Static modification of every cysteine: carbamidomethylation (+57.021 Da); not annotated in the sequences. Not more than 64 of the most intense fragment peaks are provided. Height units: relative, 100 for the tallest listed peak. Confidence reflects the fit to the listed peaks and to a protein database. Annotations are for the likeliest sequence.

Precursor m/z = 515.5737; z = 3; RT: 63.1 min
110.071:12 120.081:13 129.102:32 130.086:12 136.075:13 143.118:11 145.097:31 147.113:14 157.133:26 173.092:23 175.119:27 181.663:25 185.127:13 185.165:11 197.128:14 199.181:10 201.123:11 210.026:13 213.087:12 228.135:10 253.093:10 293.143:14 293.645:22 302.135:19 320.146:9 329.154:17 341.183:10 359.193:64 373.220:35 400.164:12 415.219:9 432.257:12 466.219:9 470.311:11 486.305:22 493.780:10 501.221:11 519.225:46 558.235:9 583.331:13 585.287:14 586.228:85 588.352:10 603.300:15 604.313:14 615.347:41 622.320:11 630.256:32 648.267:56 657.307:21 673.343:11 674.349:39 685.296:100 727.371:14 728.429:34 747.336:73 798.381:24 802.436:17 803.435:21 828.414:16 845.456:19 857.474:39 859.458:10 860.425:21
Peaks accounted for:
| m/z | ion |
|---|---|
| 147.113 | y1 +K |
| 359.193 | y3 +PD |
| 519.225 | y4 +C |
| 648.267 | y5 +E |
| 747.336 | y6 +V |
| 860.425 | y7 +I |
| 400.164 | b3 +DFH |
| 586.228 | b5 +DA |
| 685.296 | b6 +V |
| 798.381 | b7 +I |
| 129.102 | y1-H2O |
| 130.086 | y1-NH3 |
| 341.183 | y3-H2O |
| 630.256 | y5-H2O |
| 558.235 | a5 |
| 213.087 | PD internal |
| 253.093 | HD internal |
| 110.071 | imm(H) |
| 120.081 | imm(F) |
Candidates, best first:
1. DFHDAVIVECPDK, 99%
PTMs: only the fixed ones | Formula: C67H101N17O23S | Monoisotopic mass: 1543.6977 Da | Precursor error: +1.0 ppm | Observed mass: 1543.699 Da | Order taken from the database: D1-H3, D4-A5, P11-D12
Probable co-eluting peptide: TAELELPTR (2+, m/z 515.28): b2 173.092, y1 175.119, b3 302.135, y3 373.220, b4 415.219, y4 486.305, y5 615.347, y6 728.429, y7 857.474

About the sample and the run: The origin of the sample is Mycobacterium tuberculosis H37Rv. Enzymatic digestion was performed using trypsin. MS instrument: Orbitrap Eclipse.